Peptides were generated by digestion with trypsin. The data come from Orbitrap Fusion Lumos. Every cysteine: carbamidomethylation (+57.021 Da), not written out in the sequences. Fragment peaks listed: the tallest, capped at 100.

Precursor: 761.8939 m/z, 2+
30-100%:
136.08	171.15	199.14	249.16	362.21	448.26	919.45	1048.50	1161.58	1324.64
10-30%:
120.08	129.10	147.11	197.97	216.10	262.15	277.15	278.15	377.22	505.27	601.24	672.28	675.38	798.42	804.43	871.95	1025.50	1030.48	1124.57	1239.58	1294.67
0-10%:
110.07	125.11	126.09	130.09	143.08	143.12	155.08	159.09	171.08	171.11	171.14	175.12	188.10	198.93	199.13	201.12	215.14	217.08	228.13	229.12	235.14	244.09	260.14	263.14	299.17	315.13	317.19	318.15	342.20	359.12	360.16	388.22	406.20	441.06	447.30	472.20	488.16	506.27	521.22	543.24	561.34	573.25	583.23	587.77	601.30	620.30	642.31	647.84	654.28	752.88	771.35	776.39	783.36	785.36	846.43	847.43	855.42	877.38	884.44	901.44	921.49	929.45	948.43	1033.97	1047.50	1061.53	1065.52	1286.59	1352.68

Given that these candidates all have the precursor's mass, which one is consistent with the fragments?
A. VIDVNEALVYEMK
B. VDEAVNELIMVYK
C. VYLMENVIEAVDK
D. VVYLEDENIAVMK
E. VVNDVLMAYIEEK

Option D. The matched b and y ions number 2 for A, 3 for B, 2 for C, 13 for D and 3 for E.

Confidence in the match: 99%
What each peak is: 1048.50 is y9+; 136.08 is immonium Y; 171.15 is a2+; 199.14 is b2+; 249.16 is YL-CO internal; 1324.64 is y11+; 1161.58 is y10+; 919.45 is y8+; 448.26 is y4+; 362.21 is b3+; 278.15 is y2+; 277.15 is YL internal; 147.11 is y1+; 377.22 is y3+; 1030.48 is y9-H2O+; 129.10 is y1-H2O+; 804.43 is y7+; 216.10 is EN-CO internal; 675.38 is y6+; 235.14 is VY-CO internal; 561.34 is y5+; 263.14 is VY internal; 171.11 is AV internal; 359.12 is DEN internal; 299.17 is NIA internal; 521.22 is YLED internal; 472.20 is DENI internal; 752.88 is precursor-H2O++; 244.09 is EN internal; 901.44 is y8-H2O+; 406.20 is YLE internal; 143.12 is AV-CO internal; 228.13 is NI internal; 130.09 is y1-NH3+; 488.16 is EDEN internal; 260.14 is y2-H2O+